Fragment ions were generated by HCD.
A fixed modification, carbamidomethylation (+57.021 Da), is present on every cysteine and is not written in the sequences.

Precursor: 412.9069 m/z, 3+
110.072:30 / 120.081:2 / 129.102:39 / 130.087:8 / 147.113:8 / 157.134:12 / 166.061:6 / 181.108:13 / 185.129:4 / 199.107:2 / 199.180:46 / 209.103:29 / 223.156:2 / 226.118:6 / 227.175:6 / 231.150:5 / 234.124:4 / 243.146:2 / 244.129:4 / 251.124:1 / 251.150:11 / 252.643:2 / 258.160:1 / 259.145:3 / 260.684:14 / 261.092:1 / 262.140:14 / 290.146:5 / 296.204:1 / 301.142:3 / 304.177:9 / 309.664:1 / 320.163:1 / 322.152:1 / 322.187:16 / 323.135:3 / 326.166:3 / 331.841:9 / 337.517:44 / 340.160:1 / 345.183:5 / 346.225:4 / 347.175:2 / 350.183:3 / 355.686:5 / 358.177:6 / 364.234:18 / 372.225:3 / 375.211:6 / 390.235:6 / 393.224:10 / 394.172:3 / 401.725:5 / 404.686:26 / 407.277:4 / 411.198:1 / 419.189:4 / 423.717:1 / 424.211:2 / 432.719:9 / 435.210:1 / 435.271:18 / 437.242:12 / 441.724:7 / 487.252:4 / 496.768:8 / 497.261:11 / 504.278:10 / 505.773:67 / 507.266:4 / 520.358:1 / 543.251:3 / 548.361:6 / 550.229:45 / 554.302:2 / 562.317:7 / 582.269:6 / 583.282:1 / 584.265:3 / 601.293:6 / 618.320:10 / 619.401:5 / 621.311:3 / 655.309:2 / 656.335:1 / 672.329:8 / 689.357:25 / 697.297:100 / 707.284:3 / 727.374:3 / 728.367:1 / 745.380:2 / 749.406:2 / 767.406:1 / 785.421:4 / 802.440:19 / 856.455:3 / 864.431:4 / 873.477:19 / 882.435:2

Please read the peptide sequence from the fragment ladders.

Precursor: m/z 412.9069; charge: 3+; neutral mass: 1235.699 Da.

y ions: C-terminus first, starting mass water plus a proton (19.018):
y1 147.113: +128.095 = K
y2 262.140: +115.027 = D
y3 390.235: +128.095 = K
y4 504.278: +114.043 = N
y5 618.320: +114.042 = N
y6 689.357: +71.037 = A
y7 802.440: +113.083 = L/I
y8 873.477: +71.037 = A
Gap from the last y ion to MH+: 363.23 = residues not identified by this step

Reading from the N-terminal end, the b series starts at a proton (1.007):
b2 227.175: +226.168 = a gap consistent with L/I + L/I
b3 364.234: +137.059 = H
b4 435.271: +71.037 = A

That gives {226.168}HALANNKDK; these steps do not settle the rest. L = Leu or Ile.

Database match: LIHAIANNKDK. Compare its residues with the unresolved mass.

LI accounts for the 226.168 gap (calc. 226.168).
The whole peptide comes to 1235.699 Da, against 1235.699 measured.

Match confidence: confident
Annotated peaks: [(505.773, "y9 2+"), (199.180, "a2"), (337.517, "y9 3+"), (129.102, "y1-H2O"), (110.072, "H immonium"), (209.103, "int(HA)"), (689.357, "y6"), (873.477, "y8"), (802.440, "y7"), (364.234, "b3"), (435.271, "b4"), (322.187, "int(IHA)"), (262.140, "y2"), (181.108, "int(HA-CO)"), (157.134, "int(AI-CO)"), (437.242, "y8 2+"), (251.150, "int(IH)"), (497.261, "y9-NH3 2+"), (504.278, "y4"), (618.320, "y5"), (393.224, "int(HAIA)"), (672.329, "y6-NH3"), (147.113, "y1"), (496.768, "y9-H2O 2+"), (130.087, "y1-NH3"), (562.317, "y10 2+"), (375.211, "y10 3+"), (390.235, "y3"), (601.293, "y5-NH3"), (227.175, "b2"), (345.183, "y6 2+"), (401.725, "y7 2+"), (407.277, "a4"), (185.129, "int(AI)"), (785.421, "y7-NH3"), (346.225, "b3-H2O"), (487.252, "y4-NH3"), (244.129, "y2-H2O"), (372.225, "y3-H2O"), (856.455, "y8-NH3"), (243.146, "int(NK)"), (252.643, "y4 2+"), (223.156, "int(IH-CO)"), (309.664, "y5 2+")]